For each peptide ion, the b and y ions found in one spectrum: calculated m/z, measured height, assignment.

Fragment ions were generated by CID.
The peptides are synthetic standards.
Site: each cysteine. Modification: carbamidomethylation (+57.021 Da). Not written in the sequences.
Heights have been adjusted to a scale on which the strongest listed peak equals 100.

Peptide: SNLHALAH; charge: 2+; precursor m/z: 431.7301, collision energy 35
156.077 72 y1
202.082 63 b2
226.616 2 b4++
227.114 18 y2
274.651 25 y5++
315.166 13 b3
318.677 2 b6++
331.193 57 y6++
340.198 21 y3
354.195 2 b7++
388.214 18 y7++
411.235 80 y4
452.225 26 b4
523.262 16 b5
548.294 100 y5
636.346 22 b6
661.378 33 y6
707.383 72 b7

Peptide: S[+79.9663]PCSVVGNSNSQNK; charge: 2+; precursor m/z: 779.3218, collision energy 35
261.156 4 y2
265.058 1 b2
389.214 3 y3
396.186 2 y7++
425.089 13 b3
476.246 12 y4
512.121 3 b4
567.281 2 y11++
590.289 8 y5
611.190 5 b5
647.296 22 y12++
677.321 22 y6
695.823 8 y13++
710.258 14 b6
767.279 2 b7
791.364 12 y7
848.386 100 y8
881.322 6 b8
947.454 67 y9
968.354 2 b9
1046.522 13 y10
1082.397 3 b10
1133.555 28 y11
1169.429 1 b11
1293.585 2 y12
1297.488 3 b12
1411.531 2 b13

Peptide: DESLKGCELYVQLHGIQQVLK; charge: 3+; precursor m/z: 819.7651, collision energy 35
244.166 2 y4++
245.077 3 b2
260.197 5 y2
315.658 1 b6++
332.109 5 b3
359.265 4 y3
393.248 2 y7++
395.674 1 b7++
445.193 4 b4
460.195 3 b8++
461.777 15 y8++
487.324 4 y4
516.737 3 b9++
518.319 5 y9++
573.288 10 b5
582.348 3 y10++
598.269 12 b10++
615.382 10 y5
630.309 6 b6
631.883 7 y11++
647.803 5 b11++
711.832 9 b12++
713.414 11 y12++
728.466 10 y6
768.374 11 b13++
769.956 18 y13++
785.488 55 y7
790.340 16 b7
834.478 5 y14++
836.904 9 b14++
865.414 14 b15++
914.493 17 y15++
919.383 10 b8
921.956 12 b16++
922.547 55 y8
943.004 100 y16++
985.986 24 b17++
1007.051 42 y17++
1032.467 15 b9
1035.631 21 y9
1050.015 35 b18++
1063.593 8 y18++
1099.549 40 b19++
1107.109 13 y19++
1156.091 27 b20++
1163.690 11 y10
1171.630 1 y20++
1195.530 12 b10
1262.758 5 y11
1294.598 8 b11
1422.657 4 b12
1425.821 2 y12
1535.741 4 b13

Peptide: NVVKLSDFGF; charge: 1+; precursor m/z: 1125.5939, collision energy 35
313.187 3 b3
370.176 2 y3
441.282 9 b4
554.366 57 b5
572.235 3 y5
641.398 25 b6
685.319 7 y6
756.425 100 b7
813.414 99 y7
903.493 84 b8
912.483 59 y8
960.515 51 b9
1011.551 5 y9

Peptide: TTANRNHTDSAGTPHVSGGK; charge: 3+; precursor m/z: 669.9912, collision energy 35
261.156 1 y3
341.188 1 y7++
348.188 10 y4
391.711 2 y8++
398.196 2 b7++
447.256 4 y5
448.720 17 b8++
455.741 3 y10++
499.257 5 y11++
506.234 25 b9++
544.284 2 b5
549.750 12 b10++
556.770 4 y12++
584.315 7 y6
585.268 20 b11++
607.294 4 y13++
613.779 11 b12++
658.327 100 b6
664.303 47 b13++
681.368 39 y7
712.829 3 b14++
781.359 7 b15++
782.416 4 y8
795.386 9 b7
830.893 4 b16++
839.437 24 y9
874.409 6 b17++
896.433 3 b8
903.435 18 y18++
910.474 9 y10
931.430 9 b19++
997.506 26 y11
1011.460 4 b9
1112.533 11 y12
1169.529 2 b11
1213.581 1 y13
1327.599 5 b13

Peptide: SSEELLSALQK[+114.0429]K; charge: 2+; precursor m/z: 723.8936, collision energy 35
304.114 1 b3
389.251 14 y2
433.157 7 b4
517.309 18 y3
546.241 15 b5
572.340 5 y9++
630.393 39 y4
636.862 5 y10++
659.325 17 b6
680.378 2 y11++
701.430 38 y5
746.357 5 b7
788.462 100 y6
817.394 8 b8
901.547 52 y7
930.478 9 b9
1014.631 16 y8
1058.536 3 b10
1143.673 5 y9
1300.674 8 b11

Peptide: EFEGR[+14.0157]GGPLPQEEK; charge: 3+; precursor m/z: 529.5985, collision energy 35
276.155 1 y2
277.118 1 b2
315.658 28 y5++
405.198 3 y3
420.727 29 y7++
449.237 2 y8++
477.748 2 y9++
479.243 3 b9++
562.807 3 y10++
591.317 19 y11++
591.799 10 b11++
630.309 100 y5
655.839 10 y12++
656.320 6 b12++
720.841 3 b13++
729.373 27 y13++
743.393 4 y6
840.446 11 y7

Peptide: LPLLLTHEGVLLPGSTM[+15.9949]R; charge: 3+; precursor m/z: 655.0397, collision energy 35
324.228 3 b3
332.658 38 y6++
389.200 5 y7++
437.312 1 b4
445.742 3 y8++
487.787 1 b9++
510.234 3 y4
523.787 3 y10++
537.321 18 b10++
550.396 2 b5
567.255 7 y5
593.863 78 b11++
664.308 100 y6
698.932 2 b13++
707.361 2 y13++
727.443 2 b14++
763.903 2 y14++
777.392 10 y7
788.503 1 b7
820.445 2 y15++
876.987 3 y16++
890.476 5 y8
925.514 2 y17++
974.567 1 b9
1073.635 11 b10
1186.719 20 b11
1299.803 14 b12

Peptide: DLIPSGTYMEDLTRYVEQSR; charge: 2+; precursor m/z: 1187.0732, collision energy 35
390.210 2 y3
519.252 2 y4
618.321 3 y5
633.826 3 y10++
781.384 8 y6
845.399 3 y13++
847.420 1 b8
895.923 2 y14++
924.433 2 y15++
927.951 2 b16++
937.485 5 y7
978.460 3 b9
1016.476 14 y17++
1038.533 1 y8
1056.501 3 b18++
1073.018 17 y18++
1100.017 7 b19++
1107.503 10 b10
1129.560 100 y19++
1151.617 36 y9
1222.530 3 b11
1266.644 5 y10
1335.614 3 b12
1592.762 3 b14
1755.826 3 b15
1854.894 2 b16
1983.937 7 b17

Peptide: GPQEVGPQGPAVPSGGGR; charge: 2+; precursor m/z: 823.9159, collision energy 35
283.140 3 b3
346.183 2 y4
412.183 4 b4
433.215 1 y5
511.251 9 b5
530.268 100 y6
540.283 2 y12++
568.273 6 b6
618.328 1 y14++
629.337 7 y7
700.374 1 y8
746.879 2 y16++
793.384 6 b8
795.405 2 y17++
797.426 13 y9
850.405 4 b9
854.448 17 y10
982.506 1 y11
1018.495 4 b11
1079.559 29 y12
1117.564 54 b12
1136.581 53 y13
1235.649 8 y14
1301.648 1 b14
1364.692 3 y15

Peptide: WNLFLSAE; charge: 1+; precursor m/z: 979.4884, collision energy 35
301.130 4 b2
414.214 10 b3
419.214 5 y4
561.282 20 b4
566.282 14 y5
674.366 55 b5
679.366 18 y6
761.398 36 b6
793.409 3 y7
832.435 100 b7

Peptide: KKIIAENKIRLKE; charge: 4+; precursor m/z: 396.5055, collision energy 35
129.102 7 b2++
148.060 5 y1
195.123 2 y3++
220.146 25 y5+++
228.487 2 b6+++
242.186 3 b4++
276.155 1 y2
277.705 1 b5++
300.859 59 y7+++
329.716 8 y5++
342.226 2 b6++
343.873 4 y8+++
367.552 19 y9+++
370.281 3 b3
399.248 2 b7++
405.247 5 y10+++
436.622 5 b11+++
442.942 31 y11+++
450.785 26 y7++
463.295 2 b8++
483.365 2 b4
485.640 100 y12+++
515.306 26 y8++
519.837 2 b9++
545.341 3 y4
550.825 47 y9++
554.402 1 b5
607.367 12 y10++
654.430 7 b11++
658.425 4 y5
663.909 15 y11++
683.445 2 b6